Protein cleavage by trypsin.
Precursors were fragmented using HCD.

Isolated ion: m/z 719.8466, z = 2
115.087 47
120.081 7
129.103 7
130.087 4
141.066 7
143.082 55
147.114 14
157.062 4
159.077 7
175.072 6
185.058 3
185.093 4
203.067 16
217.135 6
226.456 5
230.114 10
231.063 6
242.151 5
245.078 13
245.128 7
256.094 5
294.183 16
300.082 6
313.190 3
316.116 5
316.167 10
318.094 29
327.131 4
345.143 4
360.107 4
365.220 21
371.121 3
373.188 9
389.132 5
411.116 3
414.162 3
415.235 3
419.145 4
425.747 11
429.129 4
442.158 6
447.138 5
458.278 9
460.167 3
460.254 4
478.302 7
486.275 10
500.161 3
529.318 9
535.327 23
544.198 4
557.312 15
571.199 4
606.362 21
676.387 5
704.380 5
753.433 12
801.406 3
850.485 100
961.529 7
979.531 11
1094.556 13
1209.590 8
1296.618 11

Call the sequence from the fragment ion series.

For precursor m/z 719.8466 and charge 2+: neutral mass 1437.679 Da.

y series, read from the C-terminus, starting from water plus a proton (19.018):
y1 147.114: +128.096 = K
y2 294.183: +147.069 = F
y3 365.220: +71.037 = A
y4 478.302: +113.082 = L/I
y5 535.327: +57.025 = G
y6 606.362: +71.035 = A
y7 753.433: +147.071 = F
y8 850.485: +97.052 = P
y9 979.531: +129.046 = E
y10 1094.556: +115.025 = D
y11 1209.590: +115.034 = D
y12 1296.618: +87.028 = S
Remaining mass between the last y ion and MH+: 142.07 = a gap consistent with A + A

Beginning at a proton (1.007), read the b ions from the N-terminus:
b2 143.082: +142.075 = a gap consistent with A + A
b3 230.114: +87.032 = S
b4 345.143: +115.029 = D
b5 460.167: +115.024 = D

These singly charged ions give only part of the sequence: [142.075]SDDEPFAGLAFK. L stands for leucine or isoleucine, which have the same mass.

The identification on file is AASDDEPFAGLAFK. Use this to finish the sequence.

142.075 = AA (calculated 142.074)
The peptide's calculated mass is 1437.678 Da.

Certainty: 0.99
Explained peaks: y1 +K at 147.114 | y2 +F at 294.183 | y3 +A at 365.220 | y4 +L at 478.302 | y5 +G at 535.327 | y6 +A at 606.362 | y7 +F at 753.433 | y8 +P at 850.485 | y8²⁺ at 425.747 | y9 +E at 979.531 | y10 +D at 1094.556 | y11 +D at 1209.590 | y12 +S at 1296.618 | b2 +AA at 143.082 | b3 +S at 230.114 | b4 +D at 345.143 | b5 +D at 460.167 | y1-H2O at 129.103 | y1-NH3 at 130.087 | b4-H2O at 327.131 | b5-H2O at 442.158 | b6-H2O at 571.199 | a2 at 115.087 | int(AS-H2O) at 141.066 | int(AS) at 159.077 | int(SD-CO) at 175.072 | int(SD-H2O) at 185.058 | int(SD) at 203.067 | int(PF-CO) at 217.135 | int(DD) at 231.063 | int(AGL) at 242.151 | int(DE) at 245.078 | int(PF) at 245.128 | int(SDD-H2O) at 300.082 | int(AGLA) at 313.190 | int(PFA) at 316.167 | int(SDD) at 318.094 | int(DDE) at 360.107 | int(PFAG) at 373.188 | int(ASDD) at 389.132 | int(SDDE) at 447.138 | int(PFAGL) at 486.275 | int(PFAGLA) at 557.312 | immonium F at 120.081